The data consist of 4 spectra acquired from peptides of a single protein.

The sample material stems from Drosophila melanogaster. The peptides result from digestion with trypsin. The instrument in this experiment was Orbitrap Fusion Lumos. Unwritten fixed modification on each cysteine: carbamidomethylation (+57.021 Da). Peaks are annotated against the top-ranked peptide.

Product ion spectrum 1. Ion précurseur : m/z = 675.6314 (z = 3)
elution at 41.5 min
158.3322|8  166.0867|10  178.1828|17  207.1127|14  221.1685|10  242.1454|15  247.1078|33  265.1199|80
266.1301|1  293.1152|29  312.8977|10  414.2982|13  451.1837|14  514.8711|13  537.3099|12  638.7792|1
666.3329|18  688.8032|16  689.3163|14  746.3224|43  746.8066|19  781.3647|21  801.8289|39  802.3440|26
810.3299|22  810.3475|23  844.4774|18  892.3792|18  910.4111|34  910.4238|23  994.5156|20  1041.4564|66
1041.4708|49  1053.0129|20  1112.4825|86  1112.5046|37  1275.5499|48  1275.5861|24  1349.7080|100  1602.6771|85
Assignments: {"537.31": "y4", "666.33": "y5 +E", "781.36": "y6 +D", "910.41": "y7 +E", "1041.46": "y8 +M", "1112.48": "y9 +A", "1275.55": "y10 +Y", "688.80": "y11++ +T", "746.32": "y12++ +D", "810.35": "y13++ +Q", "293.12": "b2 +EY", "1602.68": "y13-NH3", "801.83": "y13-NH3++", "265.12": "a2", "451.18": "internal DTYA"}
Ranked matches:
  EYLQDTYAMEDEDFKK 0.99

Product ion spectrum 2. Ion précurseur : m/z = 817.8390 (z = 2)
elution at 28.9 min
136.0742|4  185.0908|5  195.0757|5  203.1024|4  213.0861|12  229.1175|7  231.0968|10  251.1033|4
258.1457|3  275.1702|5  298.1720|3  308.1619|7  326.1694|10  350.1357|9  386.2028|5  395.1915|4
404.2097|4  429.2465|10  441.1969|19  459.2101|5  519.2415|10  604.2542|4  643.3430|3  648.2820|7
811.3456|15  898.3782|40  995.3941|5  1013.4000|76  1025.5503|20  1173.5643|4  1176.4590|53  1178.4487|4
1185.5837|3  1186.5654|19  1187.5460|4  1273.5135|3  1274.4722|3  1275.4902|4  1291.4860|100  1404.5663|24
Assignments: {"275.17": "y2 +QK", "404.21": "y3 +E", "519.24": "y4 +D", "648.28": "y5 +E", "811.35": "y6 +Y", "898.38": "y7 +S", "1013.40": "y8 +D", "1176.46": "y9 +Y", "1291.49": "y10 +D", "1404.57": "y11 +I", "231.10": "b2 +ET", "459.21": "b4 +ID", "258.15": "y2-NH3", "386.20": "y3-H2O", "995.39": "y8-H2O", "1274.47": "y10-NH3", "213.09": "b2-H2O", "326.17": "b3-H2O", "441.20": "b4-H2O", "604.25": "b5-H2O", "203.10": "a2", "229.12": "internal ID", "251.10": "internal SY", "136.07": "imm. Y"}
Ranked matches:
  ETIDYDSYEDEQK 0.99
Probably co-isolated: YGEVCPANWKPGQK, 2+, precursor 817.39. Ions: b3 350.14, y4 429.25, y9 1025.55, y10 1185.58

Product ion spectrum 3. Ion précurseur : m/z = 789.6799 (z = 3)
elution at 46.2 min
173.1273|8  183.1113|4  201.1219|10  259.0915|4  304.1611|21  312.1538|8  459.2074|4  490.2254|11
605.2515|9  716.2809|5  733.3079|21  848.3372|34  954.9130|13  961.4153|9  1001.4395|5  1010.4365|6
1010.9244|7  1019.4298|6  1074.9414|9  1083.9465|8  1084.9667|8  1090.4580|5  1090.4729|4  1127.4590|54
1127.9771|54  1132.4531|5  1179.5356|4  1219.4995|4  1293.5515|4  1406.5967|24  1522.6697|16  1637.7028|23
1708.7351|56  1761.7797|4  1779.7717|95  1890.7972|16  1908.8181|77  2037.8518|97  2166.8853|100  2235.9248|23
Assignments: {"304.16": "y2 +ER", "490.23": "y4 +AD", "605.25": "y5 +D", "733.31": "y6 +Q", "848.34": "y7 +D", "961.42": "y8 +I", "1090.46": "y9 +E", "1219.50": "y10 +E", "1522.67": "y12 +RF", "1637.70": "y13 +D", "1708.74": "y14 +A", "1779.77": "y15 +A", "1908.82": "y16 +E", "954.91": "y16++", "2037.85": "y17 +E", "1019.43": "y17++", "2166.89": "y18 +E", "1083.95": "y18++", "1127.46": "y19++ +S", "201.12": "b2 +LS", "459.21": "b4 +EE", "1001.44": "b9", "1406.60": "b12 +FEE", "716.28": "y6-NH3", "1761.78": "y15-H2O", "1890.80": "y16-H2O", "1010.44": "y17-H2O++", "1010.92": "y17-NH3++", "1074.94": "y18-H2O++", "2235.92": "y19-H2O", "183.11": "b2-H2O", "312.15": "b3-H2O", "173.13": "a2", "259.09": "internal EE"}
Ranked matches:
  LSEEEAADRFEEIDQDADER 0.99

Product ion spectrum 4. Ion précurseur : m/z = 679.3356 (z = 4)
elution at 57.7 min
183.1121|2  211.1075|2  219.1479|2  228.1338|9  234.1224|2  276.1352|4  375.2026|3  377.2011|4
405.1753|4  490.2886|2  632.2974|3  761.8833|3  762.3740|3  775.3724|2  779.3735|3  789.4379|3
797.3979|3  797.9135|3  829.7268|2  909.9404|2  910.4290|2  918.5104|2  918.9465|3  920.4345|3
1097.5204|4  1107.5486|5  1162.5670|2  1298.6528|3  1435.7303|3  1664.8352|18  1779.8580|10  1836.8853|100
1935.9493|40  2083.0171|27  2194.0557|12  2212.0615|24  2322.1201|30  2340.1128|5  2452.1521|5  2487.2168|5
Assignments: {"377.20": "y3 +TEK", "490.29": "y4 +I", "789.44": "y6 +WL", "1298.65": "y10", "1435.73": "y11 +H", "761.88": "y12++ +S", "797.40": "y13++ +A", "1664.84": "y14 +A", "1779.86": "y15 +D", "1836.89": "y16 +G", "918.95": "y16++", "1935.95": "y17 +V", "2083.02": "y18 +F", "2212.06": "y19 +E", "2340.11": "y20 +Q", "2487.22": "y21 +F", "829.73": "y21+++", "228.13": "b2 +IN", "375.20": "b3 +F", "632.30": "b5 +QE", "779.37": "b6 +F", "909.94": "y16-H2O++", "910.43": "y16-NH3++", "2194.06": "y19-H2O", "1097.52": "y19-H2O++", "2322.12": "y20-H2O", "211.11": "b2-NH3", "276.14": "internal FQ", "405.18": "internal FQE"}
Ranked matches:
  INFQEFVGDAASHHDKEWLITEK 0.99

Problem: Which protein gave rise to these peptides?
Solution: Reticulocalbin-3 (CG9112, Q7K1W8).

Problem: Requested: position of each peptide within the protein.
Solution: LSEEEAADRFEEIDQDADER (126-145), EYLQDTYAMEDEDFKK (150-165), ETIDYDSYEDEQK (166-178), INFQEFVGDAASHHDKEWLITEK (235-257).

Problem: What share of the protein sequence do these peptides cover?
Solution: 21% of the protein: 72 of 342 residues.